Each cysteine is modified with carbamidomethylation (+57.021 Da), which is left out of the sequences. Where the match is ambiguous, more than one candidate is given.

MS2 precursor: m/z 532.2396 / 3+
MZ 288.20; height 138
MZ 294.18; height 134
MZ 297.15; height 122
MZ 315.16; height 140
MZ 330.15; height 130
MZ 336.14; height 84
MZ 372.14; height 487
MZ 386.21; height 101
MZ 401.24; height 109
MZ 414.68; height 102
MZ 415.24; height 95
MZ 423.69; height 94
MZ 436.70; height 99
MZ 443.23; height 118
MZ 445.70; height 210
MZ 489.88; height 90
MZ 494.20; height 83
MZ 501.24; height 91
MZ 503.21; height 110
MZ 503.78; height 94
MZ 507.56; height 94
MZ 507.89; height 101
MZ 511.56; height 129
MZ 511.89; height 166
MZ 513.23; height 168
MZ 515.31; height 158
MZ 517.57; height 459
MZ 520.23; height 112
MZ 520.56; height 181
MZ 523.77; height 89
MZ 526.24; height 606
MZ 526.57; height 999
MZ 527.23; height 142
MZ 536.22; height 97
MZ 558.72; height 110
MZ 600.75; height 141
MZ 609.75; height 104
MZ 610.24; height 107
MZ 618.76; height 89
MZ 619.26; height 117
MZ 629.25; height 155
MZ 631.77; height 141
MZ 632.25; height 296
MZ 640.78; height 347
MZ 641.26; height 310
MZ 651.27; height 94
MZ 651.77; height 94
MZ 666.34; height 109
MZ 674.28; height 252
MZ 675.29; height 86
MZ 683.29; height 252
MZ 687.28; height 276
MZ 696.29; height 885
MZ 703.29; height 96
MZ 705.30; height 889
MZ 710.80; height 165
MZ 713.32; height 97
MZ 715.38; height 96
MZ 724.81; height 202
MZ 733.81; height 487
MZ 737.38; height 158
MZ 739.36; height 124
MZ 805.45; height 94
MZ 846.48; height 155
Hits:
#1 GKEFQDITNETFK plus a calcium ion in place of two protons (+37.947 Da), site not determined [0.90]
Species: Myxococcus xanthus
Ion assignments: 294.18 is y2+, 739.36 is y6+, 503.21 is y8++, 640.78 is y10++, 705.30 is y11++, 315.16 is b3+, 372.14 is b6++, 536.22 is b9++, 600.75 is b10++, 651.27 is b11++, 724.81 is b12++, 631.77 is y10-H2O++, 696.29 is y11-H2O++, 297.15 is b3-H2O+, 526.24 is prec-H2O+++, 526.57 is prec-NH3+++, 651.77 is b11++ 13C

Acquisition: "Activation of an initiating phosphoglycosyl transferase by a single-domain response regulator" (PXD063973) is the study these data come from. Sample source (organism): Myxococcus xanthus DK 1622. The sample: strain: DK1622 background; material: cells. Cleaved with trypsin. Instrument: Orbitrap Exploris 480, HCD.